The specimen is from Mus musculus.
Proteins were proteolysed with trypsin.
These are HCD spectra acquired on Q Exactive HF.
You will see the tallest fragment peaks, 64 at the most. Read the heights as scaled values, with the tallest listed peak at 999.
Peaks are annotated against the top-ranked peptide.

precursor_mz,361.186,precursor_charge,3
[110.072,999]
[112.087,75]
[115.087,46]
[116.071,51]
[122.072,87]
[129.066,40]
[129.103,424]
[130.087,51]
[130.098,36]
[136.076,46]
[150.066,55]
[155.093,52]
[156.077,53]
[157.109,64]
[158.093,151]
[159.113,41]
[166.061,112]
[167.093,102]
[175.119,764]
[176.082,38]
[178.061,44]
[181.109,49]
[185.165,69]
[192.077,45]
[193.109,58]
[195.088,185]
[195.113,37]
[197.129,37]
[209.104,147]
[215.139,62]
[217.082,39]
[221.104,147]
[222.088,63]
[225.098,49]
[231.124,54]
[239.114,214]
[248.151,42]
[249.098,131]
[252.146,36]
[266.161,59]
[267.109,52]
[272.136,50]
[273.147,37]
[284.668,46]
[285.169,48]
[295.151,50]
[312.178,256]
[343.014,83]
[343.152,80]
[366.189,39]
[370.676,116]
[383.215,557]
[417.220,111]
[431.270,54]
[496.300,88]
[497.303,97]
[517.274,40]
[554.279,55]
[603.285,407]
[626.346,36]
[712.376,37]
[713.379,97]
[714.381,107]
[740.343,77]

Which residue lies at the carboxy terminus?
Arginine (R).

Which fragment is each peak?
110.07 imm(H), 175.12 y1, 603.29 y5, 158.09 y1-NH3, 370.68 y6 2+, 417.22 y3, 740.34 y6, 112.09 imm(R-NH3), 185.17 a2, 157.11 y1-H2O, 272.14 y2-NH3

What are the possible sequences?
- VIEHGEQNR (probable, 95%)

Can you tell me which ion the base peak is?
The signal at m/z 110.072 corresponds to imm(H), namely the immonium ion of histidine.

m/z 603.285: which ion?
The peak at m/z 603.285 belongs to y5, i.e. the last 5 residues (GEQNR), charge 1+.

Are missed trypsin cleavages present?
None present.